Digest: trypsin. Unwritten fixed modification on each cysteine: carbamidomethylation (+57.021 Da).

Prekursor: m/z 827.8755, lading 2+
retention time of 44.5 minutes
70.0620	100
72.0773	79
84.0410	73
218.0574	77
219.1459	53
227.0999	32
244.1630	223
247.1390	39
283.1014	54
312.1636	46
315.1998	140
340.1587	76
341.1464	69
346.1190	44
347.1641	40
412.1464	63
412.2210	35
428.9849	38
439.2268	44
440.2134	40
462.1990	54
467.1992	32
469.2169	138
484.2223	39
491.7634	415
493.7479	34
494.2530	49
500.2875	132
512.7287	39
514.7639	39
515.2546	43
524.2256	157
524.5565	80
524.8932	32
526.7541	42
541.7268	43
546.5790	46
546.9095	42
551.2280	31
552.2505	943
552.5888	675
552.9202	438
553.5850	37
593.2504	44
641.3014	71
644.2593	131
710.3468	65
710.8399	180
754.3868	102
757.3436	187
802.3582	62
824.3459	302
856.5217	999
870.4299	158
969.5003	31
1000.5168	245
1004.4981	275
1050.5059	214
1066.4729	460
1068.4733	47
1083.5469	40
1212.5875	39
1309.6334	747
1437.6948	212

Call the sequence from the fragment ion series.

Precursor (2+) at m/z 827.8755: neutral mass 1653.736 Da.

y series read C-terminus first; origin at water plus a proton (19.018):
y ion 347.1641: +328.1463 = a gap of unknown composition
y ion 484.2223: +137.0582 = H
y ion 644.2593: +160.0370 = C(+57.02)
y ion 757.3436: +113.0843 = L/I
y ion 870.4299: +113.0863 = L/I
y ion 969.5003: +99.0704 = V
y ion 1083.5469: +114.0466 = N
y ion 1212.5875: +129.0406 = E
y ion 1309.6334: +97.0459 = P
y ion 1437.6948: +128.0614 = Q
How far from the last y ion to MH+? 217.05 = a gap that fits C(+57.02) + G (order open)

For the b series, read from the N-terminus and start from a proton (1.007):
b2 218.0574: +217.0501 = a gap that fits C(+57.02) + G (order open)
b3 346.1190: +128.0616 = Q

From these steps alone: <gap 217.0501>QPENVLLCH<gap 328.1463>. Each L may be isoleucine.

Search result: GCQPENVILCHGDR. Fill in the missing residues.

GC(+57.02) weighs 217.052, for the gap of 217.0501.
GDR weighs 328.150, for the gap of 328.1463.
The peptide's calculated mass is 1653.735 Da.

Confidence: very high, 99%
Assigned peaks: b2 (218.0574) | int PEN (341.1464) | b3 (346.1190) | y3 (347.1641) | int PENV (440.2134) | y4-NH3 (467.1992) | y4 (484.2223) | y5 (644.2593) | y12-H2O^2 (710.3468) | y12-NH3^2 (710.8399) | y6 (757.3436) | y7 (870.4299) | y8 (969.5003) | y9 (1083.5469) | y10 (1212.5875) | y11 (1309.6334) | y12 (1437.6948)